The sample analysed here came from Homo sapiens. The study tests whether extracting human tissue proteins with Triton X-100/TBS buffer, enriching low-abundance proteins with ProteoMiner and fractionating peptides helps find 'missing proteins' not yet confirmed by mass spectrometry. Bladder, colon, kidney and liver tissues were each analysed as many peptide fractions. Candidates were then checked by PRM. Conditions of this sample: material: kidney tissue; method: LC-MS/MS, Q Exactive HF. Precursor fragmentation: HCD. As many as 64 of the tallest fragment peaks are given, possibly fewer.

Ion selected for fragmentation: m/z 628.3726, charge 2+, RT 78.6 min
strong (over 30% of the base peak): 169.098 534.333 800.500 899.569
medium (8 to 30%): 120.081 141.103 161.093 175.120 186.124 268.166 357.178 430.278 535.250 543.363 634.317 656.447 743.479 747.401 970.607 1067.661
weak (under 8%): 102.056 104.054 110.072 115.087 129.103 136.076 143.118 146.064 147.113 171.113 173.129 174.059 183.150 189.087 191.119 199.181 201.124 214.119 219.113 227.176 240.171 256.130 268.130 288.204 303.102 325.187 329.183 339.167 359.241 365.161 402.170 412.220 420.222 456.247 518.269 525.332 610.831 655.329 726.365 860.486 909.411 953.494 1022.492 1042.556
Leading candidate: TSPAVGSILAAIR, 99%
Modifications: none | Molecular formula: C55H98N16O17 | Theoretical neutral mass: 1254.7296 Da | Mass error: +0.8 ppm | Share of listed intensity explained: 74% | Cleavages seen: 11 of 12 | From protein: Triokinase/FMN cyclase (TKFC, Q3LXA3) | Precursor neutral mass: 1254.731 Da | Stretches of unproven order: T1-S2
Explained peaks:
* 141.103 = internal PA-CO
* 143.118 = internal AV-CO
* 161.093 = a2
* 169.098 = internal PA
* 171.113 = internal AV
* 173.129 = internal SI-CO
* 175.120 = y1
* 189.087 = b2
* 199.181 = internal IL-CO
* 201.124 = internal SI
* 227.176 = internal IL
* 256.130 = internal SPA
* 268.130 = b3-H2O
* 268.166 = internal PAV
* 288.204 = y2
* 325.187 = internal PAVG
* 329.183 = a4
* 339.167 = b4-H2O
* 357.178 = b4
* 359.241 = y3
* 412.220 = internal PAVGS
* 430.278 = y4
* 456.247 = b5
* 525.332 = y11-H2O^2
* 534.333 = y11^2
* 543.363 = y5
* 656.447 = y6
* 743.479 = y7
* 800.500 = y8
* 899.569 = y9
* 970.607 = y10
* 1067.661 = y11